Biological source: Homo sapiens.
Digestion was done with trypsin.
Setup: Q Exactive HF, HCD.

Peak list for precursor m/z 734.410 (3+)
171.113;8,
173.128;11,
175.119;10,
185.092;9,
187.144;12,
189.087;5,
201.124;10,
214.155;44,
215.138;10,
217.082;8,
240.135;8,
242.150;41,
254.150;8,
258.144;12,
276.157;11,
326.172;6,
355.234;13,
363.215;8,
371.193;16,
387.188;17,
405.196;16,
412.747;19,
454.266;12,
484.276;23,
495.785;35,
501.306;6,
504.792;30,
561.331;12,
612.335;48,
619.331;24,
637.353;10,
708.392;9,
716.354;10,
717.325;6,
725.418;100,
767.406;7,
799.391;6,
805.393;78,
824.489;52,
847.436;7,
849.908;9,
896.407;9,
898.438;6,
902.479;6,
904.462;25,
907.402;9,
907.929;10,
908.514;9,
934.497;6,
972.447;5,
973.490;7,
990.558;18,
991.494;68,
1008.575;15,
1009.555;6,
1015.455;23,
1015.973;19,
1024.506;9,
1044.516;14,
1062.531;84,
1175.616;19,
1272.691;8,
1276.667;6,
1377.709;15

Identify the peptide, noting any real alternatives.
1. (+57.02)-LALEQLVTTIASVADTIEEK 0.85

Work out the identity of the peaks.
276.157 y2, 405.196 y3, 619.331 y5, 805.393 y7, 904.462 y8, 991.494 y9, 1062.531 y10, 1175.616 y11, 1276.667 y12, 1377.709 y13, 171.113 b1, 242.150 b2, 355.234 b3, 484.276 b4, 612.335 b5, 725.418 b6, 824.489 b7, 258.144 y2-H2O, 387.188 y3-H2O, 717.325 y6-NH3, 973.490 y9-H2O, 1044.516 y10-H2O, 708.392 b6-NH3, 908.514 b8-NH3, 1008.575 b9-H2O, 1009.555 b9-NH3, 214.155 a2, 173.128 int VT-CO, 187.144 int TI-CO, 189.087 int DT-CO, 201.124 int VT, 215.138 int TI, 217.082 int DT, 371.193 int LEQ

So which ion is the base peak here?
mz=725.418; ion=b6; description=the first 6 residues (LALEQL), charge 1+

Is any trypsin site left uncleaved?
Missed cleavages: none.

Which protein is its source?
Ran-binding protein 6 (RANBP6, O60518), residues 515 to 534.

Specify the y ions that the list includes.
y2, y3, y5, y7, y8, y9, y10, y11, y12 and y13.